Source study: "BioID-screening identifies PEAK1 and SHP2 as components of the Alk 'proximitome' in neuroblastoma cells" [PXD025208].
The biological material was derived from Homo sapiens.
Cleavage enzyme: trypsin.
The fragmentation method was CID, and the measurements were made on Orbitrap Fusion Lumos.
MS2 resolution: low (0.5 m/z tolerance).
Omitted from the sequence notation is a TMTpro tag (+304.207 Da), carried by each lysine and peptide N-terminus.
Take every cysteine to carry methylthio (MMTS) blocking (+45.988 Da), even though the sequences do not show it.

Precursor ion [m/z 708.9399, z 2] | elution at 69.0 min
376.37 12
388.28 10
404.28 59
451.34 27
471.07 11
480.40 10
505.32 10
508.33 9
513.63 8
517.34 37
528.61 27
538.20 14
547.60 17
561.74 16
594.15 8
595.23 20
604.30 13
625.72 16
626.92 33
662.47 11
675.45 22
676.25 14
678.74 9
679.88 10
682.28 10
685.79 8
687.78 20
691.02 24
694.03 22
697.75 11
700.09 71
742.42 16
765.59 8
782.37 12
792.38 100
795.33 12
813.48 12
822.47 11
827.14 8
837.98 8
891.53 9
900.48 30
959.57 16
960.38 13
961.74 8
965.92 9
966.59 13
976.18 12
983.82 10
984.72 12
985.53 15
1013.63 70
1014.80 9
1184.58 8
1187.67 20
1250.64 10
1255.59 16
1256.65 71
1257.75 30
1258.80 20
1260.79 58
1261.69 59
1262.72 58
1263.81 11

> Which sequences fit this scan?
VISAFSGK, 0.99

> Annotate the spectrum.
451.34 y1 +K, 508.33 y2 +G, 595.23 y3 +S, 742.42 y4 +F, 813.48 y5 +A, 900.48 y6 +S, 1013.63 y7 +I, 404.28 b1 +V, 517.34 b2 +I, 604.30 b3 +S, 675.45 b4 +A, 822.47 b5 +F, 966.59 b7 +SG, 891.53 b6-H2O, 376.37 a1, 700.09 precursor-H2O(2+), 1014.80 y7 M+1

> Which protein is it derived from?
E3 ubiquitin-protein ligase HERC2 (HERC2, O95714), residues 540 to 547.

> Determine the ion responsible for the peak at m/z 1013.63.
The peak at m/z 1013.63 is y7: the last 7 residues (ISAFSGK), charge 1+.